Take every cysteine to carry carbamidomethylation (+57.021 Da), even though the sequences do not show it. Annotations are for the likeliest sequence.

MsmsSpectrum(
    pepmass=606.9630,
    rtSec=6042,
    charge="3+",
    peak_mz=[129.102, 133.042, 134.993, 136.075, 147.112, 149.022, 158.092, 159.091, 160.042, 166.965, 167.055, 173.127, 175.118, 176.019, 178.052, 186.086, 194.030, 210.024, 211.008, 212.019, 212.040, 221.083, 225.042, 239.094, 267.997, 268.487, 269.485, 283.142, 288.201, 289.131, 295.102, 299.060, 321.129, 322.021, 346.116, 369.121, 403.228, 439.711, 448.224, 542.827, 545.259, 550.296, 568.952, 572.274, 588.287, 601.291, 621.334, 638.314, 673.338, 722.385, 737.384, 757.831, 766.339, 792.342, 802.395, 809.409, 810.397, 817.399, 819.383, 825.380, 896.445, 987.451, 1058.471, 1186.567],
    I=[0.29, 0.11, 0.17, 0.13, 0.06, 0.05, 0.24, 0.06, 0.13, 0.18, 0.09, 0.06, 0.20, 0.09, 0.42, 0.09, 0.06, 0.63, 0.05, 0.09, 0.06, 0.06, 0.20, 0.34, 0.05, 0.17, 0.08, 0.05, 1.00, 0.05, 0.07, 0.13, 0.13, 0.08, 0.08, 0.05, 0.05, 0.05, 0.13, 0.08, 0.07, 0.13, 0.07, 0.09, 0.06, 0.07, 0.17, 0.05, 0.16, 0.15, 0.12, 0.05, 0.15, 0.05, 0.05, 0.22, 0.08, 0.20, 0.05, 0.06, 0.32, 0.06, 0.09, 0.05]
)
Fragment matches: no ion series assigned
Matches: not identified
Neutral mass: 1817.867 Da

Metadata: Species in the dataset: Homo sapiens and Mus musculus. The proteins were cleaved with trypsin. Data were collected on Q Exactive.